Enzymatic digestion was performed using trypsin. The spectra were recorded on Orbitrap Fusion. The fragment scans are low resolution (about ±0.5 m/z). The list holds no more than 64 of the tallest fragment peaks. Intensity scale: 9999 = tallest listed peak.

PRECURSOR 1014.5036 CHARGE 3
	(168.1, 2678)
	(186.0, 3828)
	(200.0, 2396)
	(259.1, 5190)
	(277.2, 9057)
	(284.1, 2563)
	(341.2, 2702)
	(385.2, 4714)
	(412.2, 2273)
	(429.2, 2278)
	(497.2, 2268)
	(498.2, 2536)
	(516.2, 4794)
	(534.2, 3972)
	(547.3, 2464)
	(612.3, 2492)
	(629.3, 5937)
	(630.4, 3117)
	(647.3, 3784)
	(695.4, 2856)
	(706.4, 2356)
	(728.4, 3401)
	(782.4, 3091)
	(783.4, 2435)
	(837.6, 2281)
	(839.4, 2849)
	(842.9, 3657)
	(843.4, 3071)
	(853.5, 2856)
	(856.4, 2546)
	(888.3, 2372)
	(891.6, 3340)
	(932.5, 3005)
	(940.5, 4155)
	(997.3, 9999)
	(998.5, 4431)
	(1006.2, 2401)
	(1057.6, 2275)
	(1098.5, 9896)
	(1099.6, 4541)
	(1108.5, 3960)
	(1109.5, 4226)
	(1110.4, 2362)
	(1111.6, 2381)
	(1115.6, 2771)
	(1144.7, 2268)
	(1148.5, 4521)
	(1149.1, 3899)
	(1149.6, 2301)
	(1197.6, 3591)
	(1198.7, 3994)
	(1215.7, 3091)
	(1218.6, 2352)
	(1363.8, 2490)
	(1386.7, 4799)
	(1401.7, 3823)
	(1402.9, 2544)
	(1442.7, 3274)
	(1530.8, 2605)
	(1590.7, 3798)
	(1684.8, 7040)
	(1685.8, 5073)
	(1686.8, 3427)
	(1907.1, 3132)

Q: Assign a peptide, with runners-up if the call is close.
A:
1. TVTTMIVPEGNTLPWGFVTGSASEYVER - 99%

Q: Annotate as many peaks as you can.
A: 284.1 -> b3-18; 385.2 -> b4-18 or y3-18; 516.2 -> b5-18; 534.2 -> b5; 629.3 -> b6-18; 630.4 -> b6-18 isotope; 647.3 -> b6; 695.4 -> y5; 782.4 -> y6; 842.9 -> y15^2+; 843.4 -> b8; 853.5 -> y7; 940.5 -> y8; 997.3 -> y9; 998.5 -> y9 isotope; 1098.5 -> y10; 1099.6 -> y10 isotope; 1115.6 -> a11; 1148.5 -> y21^2+; 1197.6 -> y11; 1401.7 -> y13; 1402.9 -> y13 isotope; 1684.8 -> y15; 1685.8 -> y15 isotope